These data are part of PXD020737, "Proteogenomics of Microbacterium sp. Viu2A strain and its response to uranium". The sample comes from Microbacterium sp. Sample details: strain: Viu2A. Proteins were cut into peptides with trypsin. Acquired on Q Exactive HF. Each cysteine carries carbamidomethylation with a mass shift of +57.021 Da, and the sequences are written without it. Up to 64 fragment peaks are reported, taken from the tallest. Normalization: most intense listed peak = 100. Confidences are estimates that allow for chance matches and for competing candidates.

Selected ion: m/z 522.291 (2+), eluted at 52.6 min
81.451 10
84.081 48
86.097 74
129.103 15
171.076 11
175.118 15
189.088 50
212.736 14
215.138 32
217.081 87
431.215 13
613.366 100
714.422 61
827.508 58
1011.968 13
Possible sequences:
#1 SEITPELVR, probability 99%
Modifications: none; Explained intensity: 82%; Bonds covered: 4 of 8; Measured neutral mass: 1042.567 Da
Annotation: {"imm L/I": 86.097, "y1": 175.118, "a2": 189.088, "IT internal": 215.138, "b2": 217.081, "b4": 431.215, "y5": 613.366, "y6": 714.422, "y7": 827.508}